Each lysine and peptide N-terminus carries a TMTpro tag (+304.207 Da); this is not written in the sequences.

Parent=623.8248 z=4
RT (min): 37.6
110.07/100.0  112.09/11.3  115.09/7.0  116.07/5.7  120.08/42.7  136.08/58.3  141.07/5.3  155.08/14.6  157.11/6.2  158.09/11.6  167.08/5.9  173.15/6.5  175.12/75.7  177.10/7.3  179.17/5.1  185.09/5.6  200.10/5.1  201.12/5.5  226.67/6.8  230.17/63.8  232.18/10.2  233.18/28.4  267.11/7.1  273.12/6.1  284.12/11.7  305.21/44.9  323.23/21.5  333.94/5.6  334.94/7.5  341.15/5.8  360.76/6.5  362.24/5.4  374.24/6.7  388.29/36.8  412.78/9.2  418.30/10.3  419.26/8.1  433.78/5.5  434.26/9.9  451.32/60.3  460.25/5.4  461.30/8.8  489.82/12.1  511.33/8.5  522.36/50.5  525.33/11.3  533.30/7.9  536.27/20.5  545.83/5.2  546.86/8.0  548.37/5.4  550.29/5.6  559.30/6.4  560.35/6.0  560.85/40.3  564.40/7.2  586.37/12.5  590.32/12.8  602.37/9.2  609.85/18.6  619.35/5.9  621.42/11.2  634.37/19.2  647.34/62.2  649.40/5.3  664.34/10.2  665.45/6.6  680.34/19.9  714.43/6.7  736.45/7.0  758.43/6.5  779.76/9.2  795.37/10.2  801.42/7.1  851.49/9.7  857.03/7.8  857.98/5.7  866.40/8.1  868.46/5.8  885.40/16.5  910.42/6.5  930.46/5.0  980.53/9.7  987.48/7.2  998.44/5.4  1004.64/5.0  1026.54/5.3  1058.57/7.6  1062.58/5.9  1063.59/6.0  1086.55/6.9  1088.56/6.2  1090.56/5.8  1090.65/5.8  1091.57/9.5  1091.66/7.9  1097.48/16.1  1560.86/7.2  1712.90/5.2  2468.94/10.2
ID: SKPGAAM[Oxidation]VEMADGYAVDR
Confidence: strong
Mods: oxidation on M7; Elemental formula: C94[13C]14H176N24[15N]4O34S2; Share of listed intensity explained: 26%; Backbone bonds with an ion: 11 of 17; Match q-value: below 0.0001; Protein match: Heterogeneous nuclear ribonucleoprotein L (HNRNPL, P14866); Stretches of unproven order: S1-K2, V8-M10, G13-Y14, A15-D17
Identified fragments: y1 = 175.12, y4 = 460.25, y6 = 680.34, y7 = 795.37, y8 = 866.40, b2++ = 412.78, b3++ = 461.30, b4++ = 489.82, b5++ = 525.33, b6++ = 560.85, b7++ = 634.37, y1-H2O = 157.11, y1-NH3 = 158.09, y2-NH3 = 273.12, int. GAA = 200.10, Imm-R-NH3 = 112.09, Imm-Y = 136.08, intact tag = 305.21

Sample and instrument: Organism(s): Homo sapiens. Conditions of this sample: strain: LNCaP; material: nuclear lysate. Enzymatic digestion was performed using trypsin. Instrument: Orbitrap Exploris 480; fragmentation: HCD.